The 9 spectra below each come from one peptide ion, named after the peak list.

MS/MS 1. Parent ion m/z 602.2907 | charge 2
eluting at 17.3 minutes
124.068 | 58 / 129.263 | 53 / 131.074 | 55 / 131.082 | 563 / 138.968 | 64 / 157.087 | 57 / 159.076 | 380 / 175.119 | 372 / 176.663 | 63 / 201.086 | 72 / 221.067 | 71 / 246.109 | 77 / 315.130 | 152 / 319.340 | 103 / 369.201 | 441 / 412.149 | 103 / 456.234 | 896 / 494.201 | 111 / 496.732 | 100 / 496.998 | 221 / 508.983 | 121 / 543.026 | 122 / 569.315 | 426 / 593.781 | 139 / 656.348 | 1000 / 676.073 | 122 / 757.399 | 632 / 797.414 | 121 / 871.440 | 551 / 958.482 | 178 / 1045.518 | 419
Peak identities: y1 +R (175.119), y3 +GH (369.201), y4 +S (456.234), y5 +L (569.315), y6 +S (656.348), y7 +T (757.399), y8 +N (871.440), y9 +S (958.482), y10 +S (1045.518), b2 +SA (159.076), b3 +S (246.109), b4-H2O (315.130), a2 (131.082), parent-NH3²⁺ (593.781)
Likeliest peptide: SASSNTSLSGHR
Probability correct: 99%
PTMs: none
Error: +2.4 ppm
Species: Homo sapiens
Order not fixed by the main ion series: S1-A2, G10-H11

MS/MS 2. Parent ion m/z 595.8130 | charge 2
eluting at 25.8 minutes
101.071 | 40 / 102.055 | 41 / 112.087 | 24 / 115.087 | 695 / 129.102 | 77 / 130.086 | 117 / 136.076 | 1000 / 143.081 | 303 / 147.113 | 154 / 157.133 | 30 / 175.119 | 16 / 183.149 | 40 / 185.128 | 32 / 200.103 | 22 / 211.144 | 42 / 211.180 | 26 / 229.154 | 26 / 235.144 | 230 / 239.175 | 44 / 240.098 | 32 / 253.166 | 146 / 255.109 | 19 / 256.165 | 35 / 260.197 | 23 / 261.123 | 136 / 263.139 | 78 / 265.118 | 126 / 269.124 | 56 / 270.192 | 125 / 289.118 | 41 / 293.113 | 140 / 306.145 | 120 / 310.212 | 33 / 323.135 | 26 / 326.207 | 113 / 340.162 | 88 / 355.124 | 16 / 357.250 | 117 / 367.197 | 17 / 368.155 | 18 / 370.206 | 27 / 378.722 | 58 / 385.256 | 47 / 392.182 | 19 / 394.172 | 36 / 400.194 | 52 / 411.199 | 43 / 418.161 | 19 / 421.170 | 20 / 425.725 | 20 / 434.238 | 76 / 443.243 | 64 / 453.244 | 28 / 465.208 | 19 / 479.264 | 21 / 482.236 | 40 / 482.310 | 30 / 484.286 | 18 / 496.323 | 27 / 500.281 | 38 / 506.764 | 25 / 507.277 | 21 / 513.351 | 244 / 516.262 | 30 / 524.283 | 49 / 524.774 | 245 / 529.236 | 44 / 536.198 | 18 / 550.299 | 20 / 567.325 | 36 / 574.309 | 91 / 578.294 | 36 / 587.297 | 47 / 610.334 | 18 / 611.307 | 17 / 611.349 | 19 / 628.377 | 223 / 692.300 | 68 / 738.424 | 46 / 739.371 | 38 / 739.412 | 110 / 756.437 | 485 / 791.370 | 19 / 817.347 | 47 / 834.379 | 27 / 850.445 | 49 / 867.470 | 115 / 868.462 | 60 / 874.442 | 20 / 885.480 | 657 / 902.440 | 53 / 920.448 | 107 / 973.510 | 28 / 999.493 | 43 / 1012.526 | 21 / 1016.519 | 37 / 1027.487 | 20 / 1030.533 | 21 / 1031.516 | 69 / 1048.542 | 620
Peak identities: y1 +K (147.113), y2 +L (260.197), y3 +P (357.250), y4 +R (513.351), y5 +D (628.377), y6 +Q (756.437), y6²⁺ (378.722), y7 +E (885.480), y7²⁺ (443.243), y8 +Y (1048.542), y8²⁺ (524.774), b1 +[Carbamyl]-V (143.081), b2 +Y (306.145), b6 (834.379), y1-H2O (129.102), y1-NH3 (130.086), y4-NH3 (496.323), y5-NH3 (611.349), y6-H2O (738.424), y6-NH3 (739.412), y6-NH3²⁺ (370.206), y7-H2O (867.470), y7-H2O²⁺ (434.238), y8-H2O (1030.533), y8-NH3 (1031.516), y8-NH3²⁺ (516.262), b6-NH3 (817.347), b8-NH3 (1027.487), a1 (115.087), parent-NH3²⁺ (587.297), int PL-CO (183.149), int PL (211.144), int YE-CO (265.118), int YE (293.113), int QDR (400.194), int YEQ (421.170), int EQDR (529.236), int YEQD (536.198), immonium Q (101.071), immonium E (102.055), immonium R-NH3 (112.087), immonium Y (136.076)
Likeliest peptide: [Carbamyl]-VYEQDRPLK
Probability correct: 99%
PTMs: carbamylation on the N-terminus
Error: +1.9 ppm
Species: Homo sapiens
Order not fixed by the main ion series: none

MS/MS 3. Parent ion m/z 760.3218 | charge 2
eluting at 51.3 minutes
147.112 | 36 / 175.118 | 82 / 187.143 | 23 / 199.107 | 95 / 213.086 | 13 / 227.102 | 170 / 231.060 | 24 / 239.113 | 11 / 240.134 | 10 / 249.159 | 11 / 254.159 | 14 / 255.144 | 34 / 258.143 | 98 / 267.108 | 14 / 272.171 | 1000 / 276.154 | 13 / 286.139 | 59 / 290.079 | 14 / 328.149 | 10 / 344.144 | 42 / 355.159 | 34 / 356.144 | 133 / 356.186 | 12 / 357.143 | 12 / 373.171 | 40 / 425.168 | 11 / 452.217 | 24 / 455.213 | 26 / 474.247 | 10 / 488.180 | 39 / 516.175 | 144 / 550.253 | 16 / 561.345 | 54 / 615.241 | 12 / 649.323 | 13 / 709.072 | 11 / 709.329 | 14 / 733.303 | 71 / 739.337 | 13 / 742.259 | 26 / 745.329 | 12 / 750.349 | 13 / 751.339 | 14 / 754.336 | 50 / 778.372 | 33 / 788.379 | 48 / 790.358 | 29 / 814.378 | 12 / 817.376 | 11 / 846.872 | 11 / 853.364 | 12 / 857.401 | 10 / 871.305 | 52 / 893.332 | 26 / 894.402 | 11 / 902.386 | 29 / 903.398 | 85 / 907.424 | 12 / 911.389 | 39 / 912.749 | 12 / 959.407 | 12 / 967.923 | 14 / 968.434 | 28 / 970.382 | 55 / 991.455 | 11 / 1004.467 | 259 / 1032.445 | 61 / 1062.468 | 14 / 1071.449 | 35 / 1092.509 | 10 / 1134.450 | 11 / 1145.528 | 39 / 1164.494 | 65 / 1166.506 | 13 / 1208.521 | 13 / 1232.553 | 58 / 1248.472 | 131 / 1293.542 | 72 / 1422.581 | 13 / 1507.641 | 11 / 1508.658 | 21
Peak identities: y1 +R (175.118), y2 +P (272.171), y5 +VYD (649.323), y6 +E (778.372), y8 +PE (1004.467), y9 +C[Carbamidomethyl] (1164.494), y10 +E (1293.542), y11 +E (1422.581), b2 +PE (227.102), b3 +E (356.144), b4 +C[Carbamidomethyl] (516.175), b7 +PEE (871.305), b8 +V (970.382), b10 +YD (1248.472), y2-H2O (254.159), y2-NH3 (255.144), a2 (199.107), a3 (328.149), a4 (488.180), int DP (213.086), int EC[Carbamidomethyl] (290.079), int PEEV (455.213), int PEEVYD (733.303)
Likeliest peptide: PEEC[Carbamidomethyl]PEEVYDPR
Probability correct: 99%
PTMs: carbamidomethylation on C4
Error: -0.4 ppm
Species: Homo sapiens
Order not fixed by the main ion series: P5-E6, Y9-D10

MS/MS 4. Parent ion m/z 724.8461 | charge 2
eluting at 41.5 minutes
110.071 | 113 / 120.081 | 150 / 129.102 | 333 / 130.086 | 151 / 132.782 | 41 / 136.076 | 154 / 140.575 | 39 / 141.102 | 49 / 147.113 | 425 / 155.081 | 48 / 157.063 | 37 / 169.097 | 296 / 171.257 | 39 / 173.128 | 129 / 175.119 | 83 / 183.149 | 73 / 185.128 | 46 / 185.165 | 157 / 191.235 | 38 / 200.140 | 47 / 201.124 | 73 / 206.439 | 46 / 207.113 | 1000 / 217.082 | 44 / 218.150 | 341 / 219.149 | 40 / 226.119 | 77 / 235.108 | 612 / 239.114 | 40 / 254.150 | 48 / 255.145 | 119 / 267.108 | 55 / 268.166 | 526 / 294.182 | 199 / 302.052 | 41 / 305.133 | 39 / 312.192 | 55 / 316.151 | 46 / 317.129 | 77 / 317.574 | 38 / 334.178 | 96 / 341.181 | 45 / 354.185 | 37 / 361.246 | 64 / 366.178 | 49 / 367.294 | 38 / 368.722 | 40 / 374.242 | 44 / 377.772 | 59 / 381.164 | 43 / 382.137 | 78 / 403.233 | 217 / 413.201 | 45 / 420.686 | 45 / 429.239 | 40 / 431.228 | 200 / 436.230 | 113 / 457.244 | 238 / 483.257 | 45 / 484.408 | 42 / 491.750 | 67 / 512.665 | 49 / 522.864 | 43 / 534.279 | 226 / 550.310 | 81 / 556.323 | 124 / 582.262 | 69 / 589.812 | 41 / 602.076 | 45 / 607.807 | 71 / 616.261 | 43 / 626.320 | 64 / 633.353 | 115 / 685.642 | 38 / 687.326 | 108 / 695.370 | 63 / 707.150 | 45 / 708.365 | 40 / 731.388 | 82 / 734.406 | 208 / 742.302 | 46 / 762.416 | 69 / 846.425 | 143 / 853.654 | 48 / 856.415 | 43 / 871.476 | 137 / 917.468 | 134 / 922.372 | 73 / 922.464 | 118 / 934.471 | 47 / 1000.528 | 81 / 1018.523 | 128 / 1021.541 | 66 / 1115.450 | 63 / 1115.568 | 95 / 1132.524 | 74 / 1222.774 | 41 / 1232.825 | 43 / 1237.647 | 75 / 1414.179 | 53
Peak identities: y1 +K (147.113), y2 +A (218.150), y4 +GV (374.242), y5 +C[Carbamidomethyl] (534.279), y6 +V (633.353), y8²⁺ +HT (436.230), y11²⁺ +VDE (607.807), b2 +SF (235.108), b3 +V (334.178), y1-H2O (129.102), y1-NH3 (130.086), y2-H2O (200.140), y2-NH3 (201.124), y9-H2O²⁺ (491.750), a2 (207.113), int VC[Carbamidomethyl]G (317.129), int DEH (382.137), immonium H (110.071), immonium F (120.081)
Likeliest peptide: SFVDEHTVC[Carbamidomethyl]GVAK
Probability correct: 99%
PTMs: carbamidomethylation on C9
Error: +0.7 ppm
Species: Homo sapiens
Order not fixed by the main ion series: S1-F2, D4-E5, H6-T7, G10-V11

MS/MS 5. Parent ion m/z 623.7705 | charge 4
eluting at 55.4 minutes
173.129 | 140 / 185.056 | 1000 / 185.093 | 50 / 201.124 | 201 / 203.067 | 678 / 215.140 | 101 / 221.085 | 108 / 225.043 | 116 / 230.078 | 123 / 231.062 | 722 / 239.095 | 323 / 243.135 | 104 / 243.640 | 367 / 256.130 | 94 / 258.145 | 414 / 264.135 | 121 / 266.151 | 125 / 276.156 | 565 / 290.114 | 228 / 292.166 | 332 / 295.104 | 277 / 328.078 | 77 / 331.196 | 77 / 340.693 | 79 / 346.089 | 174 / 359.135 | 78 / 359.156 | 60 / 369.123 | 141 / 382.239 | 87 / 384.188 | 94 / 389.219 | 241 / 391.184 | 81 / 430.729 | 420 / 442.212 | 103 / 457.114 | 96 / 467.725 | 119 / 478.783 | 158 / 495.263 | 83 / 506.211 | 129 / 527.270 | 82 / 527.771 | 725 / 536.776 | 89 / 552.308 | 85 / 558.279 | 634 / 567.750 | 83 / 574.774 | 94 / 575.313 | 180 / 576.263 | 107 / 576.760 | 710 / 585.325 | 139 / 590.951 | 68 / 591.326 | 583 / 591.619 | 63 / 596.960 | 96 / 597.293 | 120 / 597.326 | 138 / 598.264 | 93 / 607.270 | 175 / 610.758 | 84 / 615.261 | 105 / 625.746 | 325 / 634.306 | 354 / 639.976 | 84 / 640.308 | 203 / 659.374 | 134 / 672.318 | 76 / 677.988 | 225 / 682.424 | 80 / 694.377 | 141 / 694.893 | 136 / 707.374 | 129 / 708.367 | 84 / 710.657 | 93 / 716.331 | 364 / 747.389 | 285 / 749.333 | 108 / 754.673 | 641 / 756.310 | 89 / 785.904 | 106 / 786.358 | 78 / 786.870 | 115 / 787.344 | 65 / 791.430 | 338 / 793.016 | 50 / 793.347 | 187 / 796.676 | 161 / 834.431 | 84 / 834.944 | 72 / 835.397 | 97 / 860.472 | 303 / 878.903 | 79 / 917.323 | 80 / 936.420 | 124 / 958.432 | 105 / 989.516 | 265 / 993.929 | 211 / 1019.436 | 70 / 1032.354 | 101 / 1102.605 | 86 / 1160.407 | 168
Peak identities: y2 +EK (276.156), y3 +D (391.184), y4 +D (506.211), y5 +K (634.306), y6 +I (747.389), y7 +L (860.472), y8 +E (989.516), y8²⁺ (495.263), y9 +L (1102.605), y15³⁺ (596.960), y16³⁺ +E (639.976), y17³⁺ +N (677.988), y18³⁺ +D (716.331), y19³⁺ +D (754.673), y20³⁺ +D (793.016), b2 +DD (231.062), b3 +D (346.089), b9 (1032.354), b17²⁺ (993.929), y2-H2O (258.145), b3-H2O (328.078), a2 (203.067), int KDD (359.156), y15³⁺ M+1 (597.293)
Likeliest peptide: DDDDNEDRGDDQLELIKDDEK
Probability correct: 99%
PTMs: none
Error: +2.4 ppm
Species: Homo sapiens
Order not fixed by the main ion series: D7-G9, D10-Q12, E20-K21

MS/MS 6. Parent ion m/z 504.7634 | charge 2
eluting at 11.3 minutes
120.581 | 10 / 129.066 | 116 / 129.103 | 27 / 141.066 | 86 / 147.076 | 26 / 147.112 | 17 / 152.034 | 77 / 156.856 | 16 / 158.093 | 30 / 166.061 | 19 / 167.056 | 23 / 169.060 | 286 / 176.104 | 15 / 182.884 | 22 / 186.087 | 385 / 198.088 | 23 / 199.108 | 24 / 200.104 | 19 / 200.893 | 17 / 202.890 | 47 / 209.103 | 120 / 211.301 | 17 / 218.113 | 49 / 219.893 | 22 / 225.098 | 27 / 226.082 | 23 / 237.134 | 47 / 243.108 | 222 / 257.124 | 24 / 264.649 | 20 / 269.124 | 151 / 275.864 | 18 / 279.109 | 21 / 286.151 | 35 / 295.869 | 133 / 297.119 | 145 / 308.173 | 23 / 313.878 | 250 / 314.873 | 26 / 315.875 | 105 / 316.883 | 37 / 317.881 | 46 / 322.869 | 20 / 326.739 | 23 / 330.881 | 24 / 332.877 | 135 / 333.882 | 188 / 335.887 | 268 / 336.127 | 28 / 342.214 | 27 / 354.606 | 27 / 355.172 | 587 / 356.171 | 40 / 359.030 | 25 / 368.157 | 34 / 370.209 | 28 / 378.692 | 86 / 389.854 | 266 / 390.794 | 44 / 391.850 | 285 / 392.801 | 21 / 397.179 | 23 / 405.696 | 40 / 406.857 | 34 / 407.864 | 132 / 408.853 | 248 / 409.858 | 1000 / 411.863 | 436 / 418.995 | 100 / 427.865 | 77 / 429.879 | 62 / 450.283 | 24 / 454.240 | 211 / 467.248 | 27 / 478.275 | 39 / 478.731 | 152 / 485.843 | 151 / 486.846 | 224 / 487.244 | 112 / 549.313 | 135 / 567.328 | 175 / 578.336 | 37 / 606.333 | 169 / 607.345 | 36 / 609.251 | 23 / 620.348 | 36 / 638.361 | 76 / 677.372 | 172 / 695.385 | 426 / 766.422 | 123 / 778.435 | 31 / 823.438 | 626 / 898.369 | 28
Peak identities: y1 +Q (147.076), y2 +A (218.113), y3 +H (355.172), y4 +V (454.240), y5 +L (567.328), y6 +A (638.361), y7 +G (695.385), y8 +A (766.422), y9 +G (823.438), b2 +GQ (186.087), b3 +G (243.108), y1-H2O (129.066), y2-H2O (200.104), b2-NH3 (169.060), b3-H2O (225.098), b3-NH3 (226.082), b4-NH3 (297.119), a2 (158.093), int QGA (257.124), int VHA (308.173)
Likeliest peptide: GQGAGALVHAQ
Probability correct: 99%
PTMs: none
Error: -2.6 ppm
Species: Homo sapiens
Order not fixed by the main ion series: G1-Q2

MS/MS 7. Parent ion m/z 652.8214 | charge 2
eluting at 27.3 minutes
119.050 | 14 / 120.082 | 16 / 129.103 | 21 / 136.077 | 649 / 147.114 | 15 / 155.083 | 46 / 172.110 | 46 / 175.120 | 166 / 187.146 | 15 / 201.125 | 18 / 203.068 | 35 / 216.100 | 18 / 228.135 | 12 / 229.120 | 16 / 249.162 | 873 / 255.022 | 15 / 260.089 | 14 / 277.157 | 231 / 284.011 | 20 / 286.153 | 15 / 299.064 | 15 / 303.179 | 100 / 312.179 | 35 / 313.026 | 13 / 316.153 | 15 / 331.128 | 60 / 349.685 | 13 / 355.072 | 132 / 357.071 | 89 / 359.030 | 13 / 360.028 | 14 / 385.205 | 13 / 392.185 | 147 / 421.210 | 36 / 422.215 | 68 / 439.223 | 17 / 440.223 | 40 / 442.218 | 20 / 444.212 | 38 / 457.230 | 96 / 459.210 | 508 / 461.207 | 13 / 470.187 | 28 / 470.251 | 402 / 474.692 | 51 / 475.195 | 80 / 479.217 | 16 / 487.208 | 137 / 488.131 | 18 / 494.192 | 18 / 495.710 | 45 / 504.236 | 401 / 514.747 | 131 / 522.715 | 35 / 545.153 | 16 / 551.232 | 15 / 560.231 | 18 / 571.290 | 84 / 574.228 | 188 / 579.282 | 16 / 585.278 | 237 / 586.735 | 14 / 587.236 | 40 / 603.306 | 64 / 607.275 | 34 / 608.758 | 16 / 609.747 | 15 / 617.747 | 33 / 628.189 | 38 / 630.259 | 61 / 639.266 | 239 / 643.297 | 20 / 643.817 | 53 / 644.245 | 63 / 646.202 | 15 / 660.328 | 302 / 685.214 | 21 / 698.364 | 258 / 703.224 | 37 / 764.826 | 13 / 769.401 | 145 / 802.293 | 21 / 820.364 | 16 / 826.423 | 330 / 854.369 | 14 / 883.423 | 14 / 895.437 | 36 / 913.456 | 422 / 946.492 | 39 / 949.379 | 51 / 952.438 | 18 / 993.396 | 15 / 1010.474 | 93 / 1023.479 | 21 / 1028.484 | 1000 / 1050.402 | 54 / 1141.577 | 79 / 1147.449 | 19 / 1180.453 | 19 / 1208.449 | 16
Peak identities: y1 +R (175.120), y2 +H (312.179), y4 +GT (470.251), y5 +D (585.278), y6 +L (698.364), y6²⁺ (349.685), y7 +A (769.401), y7²⁺ (385.205), y8 +G (826.423), y9 +S (913.456), y9²⁺ (457.230), y10 +D (1028.484), y10²⁺ (514.747), y11 +L (1141.577), y11²⁺ (571.290), b2 +YL (277.157), b3 +D (392.185), b4 +S (479.217), b6 +GA (607.275), y9-H2O (895.437), y10-H2O (1010.474), b4-H2O (461.207), a2 (249.162), a6 (579.282), parent-H2O²⁺ (643.817), int LD-CO (201.125), int DS (203.068), int SGA (216.100), int LD (229.120), int DSG (260.089), int LDS (316.153), int DSGA (331.128), immonium Y (136.077)
Likeliest peptide: YLDSGALDGTHR
Probability correct: 99%
PTMs: none
Error: +9.6 ppm
Species: Homo sapiens
Order not fixed by the main ion series: G9-T10

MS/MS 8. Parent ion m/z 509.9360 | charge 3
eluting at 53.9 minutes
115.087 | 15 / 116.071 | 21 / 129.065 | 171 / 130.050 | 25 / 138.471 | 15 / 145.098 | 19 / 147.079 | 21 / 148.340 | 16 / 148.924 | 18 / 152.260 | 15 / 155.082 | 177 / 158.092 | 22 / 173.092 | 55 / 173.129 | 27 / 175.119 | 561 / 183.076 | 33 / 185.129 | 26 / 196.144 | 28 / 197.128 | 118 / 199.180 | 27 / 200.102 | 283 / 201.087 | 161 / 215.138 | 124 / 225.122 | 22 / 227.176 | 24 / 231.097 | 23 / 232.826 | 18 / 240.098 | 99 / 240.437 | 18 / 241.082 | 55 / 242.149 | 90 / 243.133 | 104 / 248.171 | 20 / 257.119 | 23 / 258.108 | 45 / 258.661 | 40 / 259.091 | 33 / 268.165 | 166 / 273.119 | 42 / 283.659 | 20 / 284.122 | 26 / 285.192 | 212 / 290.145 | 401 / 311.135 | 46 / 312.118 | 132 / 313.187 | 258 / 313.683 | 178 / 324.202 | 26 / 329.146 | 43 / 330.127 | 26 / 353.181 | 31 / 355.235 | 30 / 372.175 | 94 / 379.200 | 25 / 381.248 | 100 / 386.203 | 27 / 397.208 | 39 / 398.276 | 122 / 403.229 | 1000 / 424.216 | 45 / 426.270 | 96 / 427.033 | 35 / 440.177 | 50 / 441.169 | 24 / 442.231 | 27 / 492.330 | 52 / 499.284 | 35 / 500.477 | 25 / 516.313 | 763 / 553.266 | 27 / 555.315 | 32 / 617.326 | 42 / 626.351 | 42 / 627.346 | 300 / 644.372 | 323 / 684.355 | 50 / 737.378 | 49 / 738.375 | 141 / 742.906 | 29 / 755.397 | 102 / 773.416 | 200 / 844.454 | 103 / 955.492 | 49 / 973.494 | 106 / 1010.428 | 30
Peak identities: y1 +R (175.119), y2 +D (290.145), y3 +L (403.229), y4 +L (516.313), y4²⁺ (258.661), y5 +Q (644.372), y6 +E (773.416), y7 +A (844.454), y8 +E (973.494), b2 +AG (129.065), b3 +A (200.102), b4 +L (313.187), b5 +L (426.270), b6 +E (555.315), b7 +E (684.355), b8 +A (755.397), y1-NH3 (158.092), y2-NH3 (273.119), y3-NH3 (386.203), y4-NH3 (499.284), y5-NH3 (627.346), y5-H2O²⁺ (313.683), y8-H2O (955.492), b8-H2O (737.378), a4 (285.192), a5 (398.276), int EA-CO (173.092), int EA-H2O (183.076), int AL (185.129), int LL-CO (199.180), int EA (201.087), int LE-CO (215.138), int LE-H2O (225.122), int LL (227.176), int EE-CO (231.097), int EQ-H2O (240.098), int EE-H2O (241.082), int QL (242.149), int LE (243.133), int EQ (258.108), int EE (259.091), int AEQ-H2O (311.135), int EEA-H2O (312.118), int AEQ (329.146), int EEA (330.127), int QLL (355.235), int LEE (372.175), int AEQL (442.231)
Likeliest peptide: AGALLEEAEQLLDR
Probability correct: 99%
PTMs: none
Error: -5.1 ppm
Species: Homo sapiens
Order not fixed by the main ion series: A1-G2

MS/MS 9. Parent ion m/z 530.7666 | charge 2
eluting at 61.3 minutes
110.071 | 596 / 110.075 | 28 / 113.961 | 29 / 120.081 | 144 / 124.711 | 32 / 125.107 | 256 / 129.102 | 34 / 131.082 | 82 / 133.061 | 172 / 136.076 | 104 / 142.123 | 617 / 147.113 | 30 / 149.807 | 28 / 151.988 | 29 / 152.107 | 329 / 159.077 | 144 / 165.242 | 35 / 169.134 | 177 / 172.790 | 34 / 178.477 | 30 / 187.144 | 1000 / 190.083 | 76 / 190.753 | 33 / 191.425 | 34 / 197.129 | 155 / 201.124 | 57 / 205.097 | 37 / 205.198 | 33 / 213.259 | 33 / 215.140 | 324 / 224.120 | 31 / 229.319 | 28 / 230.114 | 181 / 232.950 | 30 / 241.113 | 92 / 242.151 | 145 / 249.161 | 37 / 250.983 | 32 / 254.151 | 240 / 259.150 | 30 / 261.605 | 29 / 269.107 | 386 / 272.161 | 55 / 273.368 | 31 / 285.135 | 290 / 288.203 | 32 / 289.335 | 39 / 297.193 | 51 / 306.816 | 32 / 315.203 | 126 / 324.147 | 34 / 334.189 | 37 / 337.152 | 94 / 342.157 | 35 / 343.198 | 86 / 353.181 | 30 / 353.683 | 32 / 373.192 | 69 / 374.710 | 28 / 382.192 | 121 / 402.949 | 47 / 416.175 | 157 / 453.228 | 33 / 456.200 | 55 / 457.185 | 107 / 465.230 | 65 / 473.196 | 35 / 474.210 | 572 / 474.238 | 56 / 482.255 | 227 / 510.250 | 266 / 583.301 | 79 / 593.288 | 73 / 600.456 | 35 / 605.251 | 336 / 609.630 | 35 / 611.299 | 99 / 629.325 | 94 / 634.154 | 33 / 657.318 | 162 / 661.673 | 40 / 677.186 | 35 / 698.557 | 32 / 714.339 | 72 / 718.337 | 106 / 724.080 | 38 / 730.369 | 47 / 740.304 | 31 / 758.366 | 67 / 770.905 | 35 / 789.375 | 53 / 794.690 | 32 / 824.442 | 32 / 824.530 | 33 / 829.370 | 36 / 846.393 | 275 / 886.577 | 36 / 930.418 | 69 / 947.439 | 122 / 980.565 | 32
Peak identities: y1 +N (133.061), y2 +G (190.083), y3 +F (337.152), y4 +H (474.210), y5 +M (605.251), y6 +I (718.337), y7 +A (789.375), y8 +G (846.393), y9 +T (947.439), b2 +LT (215.140), b3 +G (272.161), b4 +A (343.198), y4-H2O (456.200), y4-NH3 (457.185), y8-NH3 (829.370), y9-NH3 (930.418), b2-H2O (197.129), b3-H2O (254.151), a2 (187.144), a4 (315.203), int TG-CO (131.082), int TG (159.077), int FG (205.097), int TGA (230.114), int MH-CO (241.113), int GAI (242.151), int MH (269.107), int HF (285.135), int HFG (342.157), int GAIM (373.192), int IMH (382.192), int MHF (416.175), int AIMH (453.228), int MHFG (473.196), immonium H (110.071), immonium F (120.081)
Likeliest peptide: LTGAIMHFGN
Probability correct: 99%
PTMs: none
Error: +1.4 ppm
Order not fixed by the main ion series: none

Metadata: Species of origin: Homo sapiens. Peptides were fragmented with HCD.